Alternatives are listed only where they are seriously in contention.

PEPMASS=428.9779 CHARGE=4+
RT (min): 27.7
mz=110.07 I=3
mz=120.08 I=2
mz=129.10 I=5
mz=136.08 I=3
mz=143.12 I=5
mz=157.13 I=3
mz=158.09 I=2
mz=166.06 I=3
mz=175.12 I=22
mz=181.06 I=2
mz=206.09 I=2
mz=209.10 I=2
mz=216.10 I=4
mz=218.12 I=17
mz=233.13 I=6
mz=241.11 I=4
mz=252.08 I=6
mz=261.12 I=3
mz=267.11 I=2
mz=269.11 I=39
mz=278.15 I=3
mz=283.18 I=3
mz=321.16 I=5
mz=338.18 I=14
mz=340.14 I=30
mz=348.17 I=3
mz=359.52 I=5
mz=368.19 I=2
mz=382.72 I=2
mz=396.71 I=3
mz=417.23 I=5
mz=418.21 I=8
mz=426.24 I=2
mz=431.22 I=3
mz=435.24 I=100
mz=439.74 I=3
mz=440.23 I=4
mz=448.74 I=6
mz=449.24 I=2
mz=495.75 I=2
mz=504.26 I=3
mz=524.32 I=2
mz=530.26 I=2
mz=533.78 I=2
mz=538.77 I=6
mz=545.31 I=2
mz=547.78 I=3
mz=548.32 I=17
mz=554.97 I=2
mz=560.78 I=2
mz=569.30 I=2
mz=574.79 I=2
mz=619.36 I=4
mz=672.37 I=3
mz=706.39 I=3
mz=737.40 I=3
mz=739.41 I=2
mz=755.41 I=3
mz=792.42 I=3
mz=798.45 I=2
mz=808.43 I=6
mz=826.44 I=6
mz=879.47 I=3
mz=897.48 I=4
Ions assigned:
| m/z | ion |
|---|---|
| 175.12 | y1 +R |
| 338.18 | y2 +Y |
| 435.24 | y3 +P |
| 218.12 | y3(2+) |
| 548.32 | y4 +L |
| 619.36 | y5 +A |
| 706.39 | y6 +S |
| 426.24 | y12(3+) |
| 269.11 | b2 +MH |
| 340.14 | b3 +A |
| 792.42 | b8 |
| 396.71 | b8(2+) |
| 440.23 | b9(2+) +S |
| 504.26 | b10(2+) +Q |
| 547.78 | b11(2+) +S |
| 158.09 | y1-NH3 |
| 321.16 | y2-NH3 |
| 417.23 | y3-H2O |
| 418.21 | y3-NH3 |
| 431.22 | b9-H2O(2+) |
| 495.75 | b10-NH3(2+) |
| 538.77 | b11-H2O(2+) |
| 241.11 | a2 |
| 209.10 | internal-HA |
| 216.10 | internal-SQ |
| 233.13 | internal-PY-CO |
| 261.12 | internal-PY |
| 283.18 | internal-PGK |
| 110.07 | imm H |
| 136.08 | imm Y |
Best match: MHAPGKGLSQSALPYR, 0.99
Modifications: none
Precursor error: -0.2 ppm
Species: Homo sapiens

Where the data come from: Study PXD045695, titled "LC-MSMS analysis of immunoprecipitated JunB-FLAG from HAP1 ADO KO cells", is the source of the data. Species: Homo sapiens. The enzyme used for digestion was trypsin. The spectra come from Orbitrap Eclipse, and fragmentation was by HCD.